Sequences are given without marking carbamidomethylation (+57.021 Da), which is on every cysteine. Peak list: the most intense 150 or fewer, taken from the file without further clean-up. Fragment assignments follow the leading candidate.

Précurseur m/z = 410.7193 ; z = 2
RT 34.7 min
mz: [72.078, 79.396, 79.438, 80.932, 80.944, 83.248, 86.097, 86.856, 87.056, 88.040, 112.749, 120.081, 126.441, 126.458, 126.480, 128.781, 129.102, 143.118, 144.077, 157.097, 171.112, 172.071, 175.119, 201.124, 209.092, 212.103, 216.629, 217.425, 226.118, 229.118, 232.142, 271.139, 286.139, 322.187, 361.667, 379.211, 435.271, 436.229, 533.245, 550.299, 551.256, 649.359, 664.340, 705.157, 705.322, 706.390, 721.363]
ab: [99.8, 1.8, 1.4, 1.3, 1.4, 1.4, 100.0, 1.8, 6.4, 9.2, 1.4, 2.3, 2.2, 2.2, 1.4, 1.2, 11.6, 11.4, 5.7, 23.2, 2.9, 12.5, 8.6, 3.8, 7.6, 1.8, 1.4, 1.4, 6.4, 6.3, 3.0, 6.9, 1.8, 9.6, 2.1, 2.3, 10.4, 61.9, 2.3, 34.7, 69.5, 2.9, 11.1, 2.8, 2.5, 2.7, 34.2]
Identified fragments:
175.119  y1 +R
322.187  y2 +F
435.271  y3 +I
550.299  y4 +D
649.359  y5 +V
706.390  y6 +G
172.071  b2 +NG
271.139  b3 +V
87.056  a1
144.077  a2
129.102  int. GV-CO
157.097  int. GV
201.124  int. DI-CO
229.118  int. DI
86.097  imm L/I
88.040  imm D
120.081  imm F
Assignment: NGVDIFR
Est. probability: 99%
Matched intensity: 43%
Backbone bonds with an ion: 6 of 6
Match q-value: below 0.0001
Taxon: Sordaria macrospora

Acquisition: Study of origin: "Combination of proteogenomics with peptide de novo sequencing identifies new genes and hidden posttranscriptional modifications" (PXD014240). Sample origin: Sordaria macrospora. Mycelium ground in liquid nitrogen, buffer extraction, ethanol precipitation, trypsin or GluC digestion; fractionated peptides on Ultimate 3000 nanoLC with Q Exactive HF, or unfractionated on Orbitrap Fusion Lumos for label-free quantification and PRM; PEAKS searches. The sample: strain: R19027 (wild type); genotype: wild type; genome: PRJNA391581; material: mycelium; time: 7 days; medium: BMM liquid medium; method: trypsin digestion, pH 8. The proteins had been digested by trypsin.